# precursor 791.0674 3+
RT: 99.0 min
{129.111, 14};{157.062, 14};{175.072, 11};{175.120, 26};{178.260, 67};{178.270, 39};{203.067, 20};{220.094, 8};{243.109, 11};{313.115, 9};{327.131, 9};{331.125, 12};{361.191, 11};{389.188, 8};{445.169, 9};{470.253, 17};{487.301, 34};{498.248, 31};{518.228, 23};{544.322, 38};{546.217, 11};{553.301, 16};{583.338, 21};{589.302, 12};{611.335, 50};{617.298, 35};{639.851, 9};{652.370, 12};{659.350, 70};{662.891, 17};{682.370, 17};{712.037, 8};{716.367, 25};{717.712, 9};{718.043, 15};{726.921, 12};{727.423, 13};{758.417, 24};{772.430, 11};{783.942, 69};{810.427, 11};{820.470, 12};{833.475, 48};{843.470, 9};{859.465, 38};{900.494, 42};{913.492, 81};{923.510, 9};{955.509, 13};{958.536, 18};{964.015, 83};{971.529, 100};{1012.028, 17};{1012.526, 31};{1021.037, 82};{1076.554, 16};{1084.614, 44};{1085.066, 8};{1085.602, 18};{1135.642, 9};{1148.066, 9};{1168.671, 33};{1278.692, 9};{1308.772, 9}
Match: SN[+0.9840]QNTC[+57.0215]VNQRPLVTVGDVVNR
Estimated confidence: fairly confident, 95%
Modifications: deamidation on N2 and carbamidomethylation on C6
Elemental formula: C96H163N33O35S
Mass error: +3.9 ppm
Intensity explained: 51%
Bonds covered: 15 of 20
Taxon: Rhizobium etli
Precursor neutral mass: 2370.180 Da
Order not fixed by the main ion series: S1-N2, P11-L12, G16-D17, V18-N20
Marked peaks: y1 at 175.120 | y4 at 487.301 | y6 at 659.350 | y7 at 758.417 | y8 at 859.465 | y9 at 958.536 | y11 at 1168.671 | y12++ at 662.891 | y13++ at 726.921 | y14++ at 783.942 | y15++ at 833.475 | y16++ at 913.492 | y17++ at 964.015 | y18++ at 1021.037 | y19++ at 1085.066 | b2 at 203.067 | b3 at 331.125 | b4 at 445.169 | b5 at 546.217 | y17-NH3++ at 955.509 | y18-H2O++ at 1012.028 | y18-NH3++ at 1012.526 | y19-NH3++ at 1076.554 | b3-H2O at 313.115 | a2 at 175.072 | internal-QN at 243.109 | y13++ isotope at 727.423

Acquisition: Organism: Rhizobium etli CFN 42. The peptides come from proteins digested with trypsin. The measurements used LTQ as the mass spectrometer and HCD for fragmentation.